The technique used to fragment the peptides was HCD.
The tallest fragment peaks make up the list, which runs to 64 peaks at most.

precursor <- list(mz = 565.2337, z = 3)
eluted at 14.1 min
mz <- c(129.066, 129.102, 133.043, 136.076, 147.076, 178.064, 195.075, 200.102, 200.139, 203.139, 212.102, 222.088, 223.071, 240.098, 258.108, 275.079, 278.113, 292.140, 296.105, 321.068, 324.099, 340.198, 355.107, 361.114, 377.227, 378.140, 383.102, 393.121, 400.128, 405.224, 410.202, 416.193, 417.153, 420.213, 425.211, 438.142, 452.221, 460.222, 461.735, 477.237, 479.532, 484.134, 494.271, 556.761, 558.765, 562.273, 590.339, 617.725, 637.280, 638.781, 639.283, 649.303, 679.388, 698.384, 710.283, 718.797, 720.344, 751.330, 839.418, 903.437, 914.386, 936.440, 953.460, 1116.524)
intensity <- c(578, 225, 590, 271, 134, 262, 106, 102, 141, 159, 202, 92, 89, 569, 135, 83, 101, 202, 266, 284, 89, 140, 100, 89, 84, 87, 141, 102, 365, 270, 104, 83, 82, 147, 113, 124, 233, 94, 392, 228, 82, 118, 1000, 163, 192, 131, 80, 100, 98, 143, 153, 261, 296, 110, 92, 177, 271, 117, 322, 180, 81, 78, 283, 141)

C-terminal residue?
Alanine, A.

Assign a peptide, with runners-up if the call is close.
EQC[+57.0215]C[+57.0215]YNC[+57.0215]GKPGHLA 0.99

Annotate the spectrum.
133.043	C(cam) immonium
136.076	Y immonium
203.139	y2
240.098	b2-H2O
258.108	b2
292.140	int. PGH
340.198	y3
400.128	b3-H2O
405.224	int. PGHL
420.213	y8++
438.142	int. C[+57.0215]YN
477.237	y9++
479.532	y12+++
484.134	int. C[+57.0215]C[+57.0215]Y
494.271	y5
558.765	y10++
638.781	y11++
639.283	y11++ isotope
679.388	y7
710.283	y12-NH3++
718.797	y12++
839.418	y8
936.440	y9-NH3
953.460	y9
1116.524	y10